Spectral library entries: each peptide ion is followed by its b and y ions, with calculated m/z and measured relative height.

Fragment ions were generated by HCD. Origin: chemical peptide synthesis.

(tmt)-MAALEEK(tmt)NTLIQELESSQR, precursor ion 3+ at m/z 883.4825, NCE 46
503.285	1.00 "b3"
432.248	0.95 "b2"
361.211	0.90 "b1"
175.119	0.63 "y1"
616.369	0.56 "b4"
477.242	0.51 "y4"
745.412	0.33 "b5"
723.905	0.30 "b9 2+"
719.368	0.28 "y6"
673.381	0.24 "b8 2+"
874.454	0.21 "b6"
780.447	0.16 "b10 2+"
303.178	0.12 "y2"
390.210	0.12 "y3"
606.284	0.12 "y5"
848.411	0.12 "y7"
976.469	0.11 "y8"
1089.553	0.10 "y9"
1202.638	0.09 "y10"
836.989	0.05 "b11 2+"
1303.685	0.05 "y11"

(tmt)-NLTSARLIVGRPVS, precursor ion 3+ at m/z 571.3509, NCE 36
436.761	1.00 "b6 2+"
614.362	1.00 "y6"
727.446	0.60 "y7"
515.294	0.57 "y5"
599.379	0.57 "b9 2+"
549.845	0.55 "b8 2+"
684.920	0.50 "y13 2+"
840.530	0.48 "y8"
628.378	0.45 "y12 2+"
302.171	0.40 "y3"
558.345	0.40 "b3"
627.890	0.40 "b10 2+"
645.377	0.40 "b4"
457.297	0.34 "b2"
344.213	0.24 "b1"
493.303	0.22 "b7 2+"
716.414	0.21 "b5"
705.941	0.16 "b11 2+"
534.338	0.14 "y10 2+"
106.050	0.09 "y1"
577.854	0.09 "y11 2+"
498.819	0.05 "y9 2+"
754.467	0.05 "b12 2+"
205.118	0.03 "y2"

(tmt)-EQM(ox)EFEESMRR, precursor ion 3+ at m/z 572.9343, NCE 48
175.119	1.00 "y1"
487.271	0.80 "b2"
359.213	0.67 "b1"
331.220	0.32 "y2"
275.150	0.27 "y4 2+"
339.671	0.15 "y5 2+"
477.727	0.13 "y7 2+"
634.307	0.07 "b3"
549.293	0.06 "y4"
231.634	0.04 "y3 2+"
542.248	0.04 "y8 2+"
678.335	0.04 "y5"
763.349	0.04 "b4"
166.114	0.03 "y2 2+"
404.193	0.03 "y6 2+"
807.378	0.02 "y6"
954.446	0.02 "y7"
462.261	0.01 "y3"

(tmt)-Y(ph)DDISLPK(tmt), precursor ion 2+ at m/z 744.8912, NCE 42
473.328	1.00 "y2"
703.254	0.60 "b3"
588.227	0.20 "b2"
376.276	0.17 "y1"
816.338	0.11 "b4"
673.445	0.09 "y4"
903.370	0.09 "b5"
586.413	0.07 "y3"
786.529	0.06 "y5"
1016.454	0.04 "b6"
901.556	0.02 "y6"

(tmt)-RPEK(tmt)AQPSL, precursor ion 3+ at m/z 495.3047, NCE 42
316.187	1.00 "y3"
520.834	0.91 "b5 2+"
584.864	0.91 "b6 2+"
219.134	0.64 "y2"
386.271	0.42 "b1"
612.367	0.36 "b3"
485.316	0.33 "b4 2+"
193.639	0.27 "b1 2+"
306.687	0.26 "b3 2+"
132.102	0.24 "y1"
676.906	0.11 "b8 2+"
1098.636	0.09 "y8"

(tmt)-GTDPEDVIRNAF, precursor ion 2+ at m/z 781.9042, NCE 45
503.266	1.00 "b3"
844.389	0.53 "b6"
719.420	0.29 "y6"
1060.542	0.26 "y9"
287.192	0.10 "b1"
388.239	0.09 "b2"
943.457	0.09 "b7"
729.362	0.08 "b5"
834.447	0.08 "y7"
507.267	0.06 "y4"
166.086	0.05 "y1"
620.352	0.05 "y5"
600.319	0.04 "b4"
237.123	0.03 "y2"
606.825	0.02 "b9 2+"